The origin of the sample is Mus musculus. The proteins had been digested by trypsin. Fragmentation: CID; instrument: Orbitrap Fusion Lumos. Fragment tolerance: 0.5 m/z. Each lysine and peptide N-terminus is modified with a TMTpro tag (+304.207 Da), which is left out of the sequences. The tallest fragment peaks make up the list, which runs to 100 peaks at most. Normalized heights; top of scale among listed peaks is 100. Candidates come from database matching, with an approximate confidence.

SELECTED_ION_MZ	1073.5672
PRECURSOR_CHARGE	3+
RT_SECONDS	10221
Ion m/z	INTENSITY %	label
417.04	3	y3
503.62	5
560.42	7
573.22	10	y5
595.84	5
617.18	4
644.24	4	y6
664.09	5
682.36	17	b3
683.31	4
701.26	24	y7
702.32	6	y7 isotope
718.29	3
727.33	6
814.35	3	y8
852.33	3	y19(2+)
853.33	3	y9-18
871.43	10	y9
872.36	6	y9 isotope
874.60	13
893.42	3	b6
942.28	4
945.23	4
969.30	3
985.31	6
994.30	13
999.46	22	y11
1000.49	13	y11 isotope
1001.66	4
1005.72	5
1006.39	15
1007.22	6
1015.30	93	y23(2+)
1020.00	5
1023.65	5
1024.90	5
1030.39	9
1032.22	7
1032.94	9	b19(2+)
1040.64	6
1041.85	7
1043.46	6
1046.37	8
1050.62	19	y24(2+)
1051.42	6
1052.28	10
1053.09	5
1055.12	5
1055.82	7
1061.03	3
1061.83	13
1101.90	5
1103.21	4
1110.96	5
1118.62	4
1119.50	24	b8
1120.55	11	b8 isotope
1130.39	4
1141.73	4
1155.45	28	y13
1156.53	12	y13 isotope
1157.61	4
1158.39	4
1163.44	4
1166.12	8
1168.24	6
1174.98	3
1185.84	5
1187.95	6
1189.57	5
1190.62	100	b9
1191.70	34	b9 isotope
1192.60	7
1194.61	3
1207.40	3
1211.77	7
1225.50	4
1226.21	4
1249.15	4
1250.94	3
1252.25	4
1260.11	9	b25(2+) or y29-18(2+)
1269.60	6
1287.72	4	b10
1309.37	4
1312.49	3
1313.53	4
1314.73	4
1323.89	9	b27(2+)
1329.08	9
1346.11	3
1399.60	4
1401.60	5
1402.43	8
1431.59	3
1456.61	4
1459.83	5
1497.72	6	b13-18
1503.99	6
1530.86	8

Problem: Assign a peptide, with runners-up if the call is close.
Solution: YTLPGGLLAPGGNSM(+15.99)ASGVGVGAGLGAGVNQR [0.90]

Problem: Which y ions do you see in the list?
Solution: y3, y5, y6, y7, y8, y9, y11, y13, y19, y23 and y24.

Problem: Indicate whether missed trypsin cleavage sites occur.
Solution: The peptide contains none.

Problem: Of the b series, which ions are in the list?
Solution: b3, b6, b8, b9, b10, b19 and b27.

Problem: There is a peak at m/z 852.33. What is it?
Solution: The signal at m/z 852.33 is annotated y19(2+): the last 19 residues (SMASGVGVGAGLGAGVNQR), charge 2+.